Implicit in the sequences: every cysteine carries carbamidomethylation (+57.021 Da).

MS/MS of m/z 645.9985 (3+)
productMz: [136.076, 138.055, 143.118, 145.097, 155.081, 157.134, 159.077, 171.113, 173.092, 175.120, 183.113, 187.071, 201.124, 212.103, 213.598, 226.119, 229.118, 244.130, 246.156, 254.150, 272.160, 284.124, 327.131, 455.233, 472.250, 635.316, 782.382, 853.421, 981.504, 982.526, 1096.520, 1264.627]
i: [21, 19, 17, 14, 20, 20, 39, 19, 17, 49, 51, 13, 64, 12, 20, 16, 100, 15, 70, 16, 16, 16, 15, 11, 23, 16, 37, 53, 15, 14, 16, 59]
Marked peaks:
Imm-Y 136.076
int. GL-28 143.118
int. AT-28 145.097
int. AT-18 155.081
int. TG 159.077
int. GL 171.113
int. AT 173.092
y1 175.120
int. DA 187.071
a2 201.124
b2 229.118
int. DK 244.130
y2 246.156
a3 272.160
int. PAD 284.124
y4 472.250
y5 635.316
y6 782.382
y7 853.421
y8 981.504
y11 1264.627
Top hit: LDATGLTPADKAFYPEAR - very high
PTMs: none
Calculated monoisotopic mass: 1934.9738 Da
Precursor error: -0.1 ppm
Matched intensity: 77%
Bonds covered: 9 of 17
Precursor neutral mass: 1934.974 Da
Order taken from the database: L1-D2, A3-T7, P8-D10, P15-E16

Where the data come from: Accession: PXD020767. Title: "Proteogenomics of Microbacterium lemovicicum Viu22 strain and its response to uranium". This sample is of Microbacterium sp. LEw-1055 origin. The sample: strain: Viu22. Enzyme used for proteolysis: trypsin. Acquisition instrument: Q Exactive HF.